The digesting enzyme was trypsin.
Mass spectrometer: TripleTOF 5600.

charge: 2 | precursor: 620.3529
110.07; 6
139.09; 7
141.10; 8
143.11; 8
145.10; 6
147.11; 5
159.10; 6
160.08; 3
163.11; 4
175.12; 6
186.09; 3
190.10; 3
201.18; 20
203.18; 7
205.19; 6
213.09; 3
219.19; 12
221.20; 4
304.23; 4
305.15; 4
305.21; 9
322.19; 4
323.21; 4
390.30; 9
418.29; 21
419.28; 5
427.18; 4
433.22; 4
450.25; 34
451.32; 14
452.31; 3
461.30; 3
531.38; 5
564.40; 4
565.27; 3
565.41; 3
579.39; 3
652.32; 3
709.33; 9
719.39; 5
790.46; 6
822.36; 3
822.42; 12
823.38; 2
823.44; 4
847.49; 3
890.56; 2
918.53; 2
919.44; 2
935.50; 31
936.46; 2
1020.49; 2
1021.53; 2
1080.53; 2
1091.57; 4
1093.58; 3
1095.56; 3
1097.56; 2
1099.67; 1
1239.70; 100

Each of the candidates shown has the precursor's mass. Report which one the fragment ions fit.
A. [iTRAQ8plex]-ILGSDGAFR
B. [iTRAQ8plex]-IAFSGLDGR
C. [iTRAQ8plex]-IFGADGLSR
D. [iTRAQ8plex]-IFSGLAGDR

A
How many b and y ions does each candidate match? 12 for A, 3 for B, 3 for C and 3 for D.

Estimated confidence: 0.99
Annotated peaks:
- 450.25: y4+
- 418.29: b1+
- 822.42: y8+
- 709.33: y7+
- 390.30: a1+
- 175.12: y1+
- 790.46: b5+
- 531.38: b2+
- 322.19: y2+
- 433.22: y4-NH3+
- 652.32: y6+
- 847.49: b6+
- 565.27: y5+
- 918.53: b7+